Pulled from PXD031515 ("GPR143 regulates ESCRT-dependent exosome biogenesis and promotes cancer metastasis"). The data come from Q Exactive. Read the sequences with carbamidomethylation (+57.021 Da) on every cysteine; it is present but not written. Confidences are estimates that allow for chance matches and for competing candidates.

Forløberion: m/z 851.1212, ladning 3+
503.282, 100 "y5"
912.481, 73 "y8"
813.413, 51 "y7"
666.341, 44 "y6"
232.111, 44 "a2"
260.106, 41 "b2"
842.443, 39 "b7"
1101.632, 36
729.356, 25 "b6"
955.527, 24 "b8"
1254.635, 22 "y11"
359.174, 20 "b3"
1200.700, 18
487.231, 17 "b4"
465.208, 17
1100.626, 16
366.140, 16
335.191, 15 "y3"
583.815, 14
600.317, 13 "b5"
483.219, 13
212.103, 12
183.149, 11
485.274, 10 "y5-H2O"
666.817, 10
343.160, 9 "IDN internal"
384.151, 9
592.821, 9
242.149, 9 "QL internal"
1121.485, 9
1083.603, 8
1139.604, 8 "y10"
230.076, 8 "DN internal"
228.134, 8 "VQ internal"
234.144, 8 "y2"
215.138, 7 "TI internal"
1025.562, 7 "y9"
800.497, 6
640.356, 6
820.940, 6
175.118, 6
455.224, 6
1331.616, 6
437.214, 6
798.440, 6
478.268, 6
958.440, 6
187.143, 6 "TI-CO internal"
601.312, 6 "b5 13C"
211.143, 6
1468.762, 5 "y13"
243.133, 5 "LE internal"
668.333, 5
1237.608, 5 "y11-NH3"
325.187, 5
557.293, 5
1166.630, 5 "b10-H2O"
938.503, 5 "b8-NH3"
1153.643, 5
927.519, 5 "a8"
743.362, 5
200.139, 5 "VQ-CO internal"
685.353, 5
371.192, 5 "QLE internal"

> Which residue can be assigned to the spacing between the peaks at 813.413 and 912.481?
The gap comes to 99.068. The residue that fits is valine (V), residue mass 99.068.

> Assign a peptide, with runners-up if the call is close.
CVVQLELIQTIDNIVFYPATSK
Posterior probability: 0.99
Other possibilities: none

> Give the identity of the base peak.
m/z 503.282 is due to y5, that is, the last 5 residues (PATSK), charge 1+.

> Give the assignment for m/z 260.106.
You are looking at b2 at m/z 260.106, which corresponds to the first 2 residues (CV), charge 1+.

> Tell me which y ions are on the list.
y2, y3, y5, y6, y7, y8, y9, y10, y11 and y13.

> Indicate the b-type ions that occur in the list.
b2, b3, b4, b5, b6, b7 and b8.